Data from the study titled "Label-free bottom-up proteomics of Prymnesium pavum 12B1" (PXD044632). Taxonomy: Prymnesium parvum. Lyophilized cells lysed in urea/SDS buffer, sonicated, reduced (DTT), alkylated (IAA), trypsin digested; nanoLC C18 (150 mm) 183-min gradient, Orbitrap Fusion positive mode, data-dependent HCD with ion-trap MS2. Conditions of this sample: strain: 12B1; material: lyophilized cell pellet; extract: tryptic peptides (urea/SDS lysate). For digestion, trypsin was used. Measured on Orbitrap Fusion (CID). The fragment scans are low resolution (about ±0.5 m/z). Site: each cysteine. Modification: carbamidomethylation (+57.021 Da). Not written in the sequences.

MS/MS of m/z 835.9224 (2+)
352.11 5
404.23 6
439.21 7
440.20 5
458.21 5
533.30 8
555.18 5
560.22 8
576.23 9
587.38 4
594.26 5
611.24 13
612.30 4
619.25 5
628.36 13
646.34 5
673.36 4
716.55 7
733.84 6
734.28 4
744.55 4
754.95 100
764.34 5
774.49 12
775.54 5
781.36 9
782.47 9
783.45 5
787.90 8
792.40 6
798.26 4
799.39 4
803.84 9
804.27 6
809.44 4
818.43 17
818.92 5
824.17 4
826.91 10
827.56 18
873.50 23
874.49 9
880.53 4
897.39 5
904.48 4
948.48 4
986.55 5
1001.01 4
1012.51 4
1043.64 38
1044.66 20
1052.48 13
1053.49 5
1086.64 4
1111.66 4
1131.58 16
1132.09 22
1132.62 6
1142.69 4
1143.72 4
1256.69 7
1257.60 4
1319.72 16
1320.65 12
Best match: GNNENVGIVQLEWAK [confident, 99%]
Theoretical neutral mass: 1669.8424 Da
Error: -7.3 ppm
Intensity explained: 34%
Neutral mass: 1669.830 Da
Peak identities:
| m/z | ion |
|---|---|
| 404.23 | y3 +WAK |
| 533.30 | y4 +E |
| 646.34 | y5 +L |
| 774.49 | y6 +Q |
| 873.50 | y7 +V |
| 986.55 | y8 +I |
| 1043.64 | y9 +G |
| 1142.69 | y10 +V |
| 1256.69 | y11 +N |
| 897.39 | b9 |
| 611.24 | b6-NH3 |
| 781.36 | b8-NH3 |
| 880.53 | b9-NH3 |
| 628.36 | b6 or y5-H2O |
| 826.91 | precursor-H2O^2 |
| 612.30 | b6-NH3 M+1 |
| 775.54 | y6 M+1 |
| 874.49 | y7 M+1 |
| 1044.66 | y9 M+1 |
| 1143.72 | y10 M+1 |
| 1257.60 | y11 M+1 |